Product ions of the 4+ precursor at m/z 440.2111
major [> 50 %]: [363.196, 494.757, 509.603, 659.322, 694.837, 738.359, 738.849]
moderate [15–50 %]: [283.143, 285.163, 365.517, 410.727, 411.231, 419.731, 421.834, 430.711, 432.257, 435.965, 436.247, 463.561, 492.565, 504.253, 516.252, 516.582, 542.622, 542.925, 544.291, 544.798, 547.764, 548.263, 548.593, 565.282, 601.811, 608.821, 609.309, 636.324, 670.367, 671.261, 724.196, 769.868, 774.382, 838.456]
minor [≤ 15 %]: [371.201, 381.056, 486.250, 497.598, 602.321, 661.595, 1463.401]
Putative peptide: PNASADDVKSHAESTTK
Confidence in the match: 0.99
Not ruled out: none in contention
Mods: none
Formula: C71H116N22O30
Calculated mass: 1756.8228 Da
Error: -4.2 ppm
Intensity explained: 51%
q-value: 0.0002
From protein: Uncharacterized protein (MXAN_2455, Q1D9J7)
Protein positions: 75-91
Organism: Myxococcus xanthus
Measured neutral mass: 1756.815 Da
Termini: one end was not made by the enzyme
Stretches of unproven order: P1-N2, S10-H11, S14-K17
Matched peaks: b3 (283.143) | y10 3+ (363.196) | y8 2+ (430.711) | y4 (436.247) | y13 3+ (463.561) | y9-NH3 2+ (486.250) | y14 3+ (492.565) | y9 2+ (494.757) | y15 3+ (516.252) | y15 3+ 13C (516.582) | y10 2+ (544.291) | y5-NH3 (548.263) | y5 (565.282) | y11 2+ (601.811) | y6 (636.324) | y12 2+ (659.322) | b7 (671.261) | y13 2+ (694.837) | y14 2+ (738.359)

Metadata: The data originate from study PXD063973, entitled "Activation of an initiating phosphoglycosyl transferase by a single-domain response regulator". The sample comes from Myxococcus xanthus DK 1622. The sample: strain: DK1622 background; material: cells. The peptides come from proteins digested with trypsin. Note that the data were acquired on Orbitrap Exploris 480 with HCD fragmentation.